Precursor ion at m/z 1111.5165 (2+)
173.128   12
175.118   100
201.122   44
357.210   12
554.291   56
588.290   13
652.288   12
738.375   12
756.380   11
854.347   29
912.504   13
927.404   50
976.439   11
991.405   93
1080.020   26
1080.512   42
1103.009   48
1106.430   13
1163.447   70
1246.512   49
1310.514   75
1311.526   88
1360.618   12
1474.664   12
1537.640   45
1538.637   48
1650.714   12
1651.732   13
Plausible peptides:
  TVATQALNIFGDHSDVM[+15.9949]AC[+57.0215]R | 99%
PTMs: oxidation on M17 and carbamidomethylation on C19
Elemental formula: C92H148N28O32S2
Precursor mass error: -3.2 ppm
Bond coverage: 10 of 19
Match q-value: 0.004
Measured neutral mass: 2221.018 Da
Order not shown by the fragments: T1-V2, A3-A6, N8-I9, S14-D15, V16-C19
Peak labels: y1 = 175.118, y5 = 652.288, y7 = 854.347, y8 = 991.405, y9 = 1106.430, y10 = 1163.447, y11 = 1310.514, y13 = 1537.640, y14 = 1650.714, b2 = 201.122, b9 = 912.504, y5-CH4SO = 588.290, y8-CH4SO = 927.404, y11-CH4SO = 1246.512, b6-H2O = 554.291, a2 = 173.128, prec-NH3 2+ = 1103.009, y11 isotope = 1311.526, y13 isotope = 1538.637

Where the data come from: Peptides were generated by digestion with trypsin. Instrument of acquisition: Q Exactive.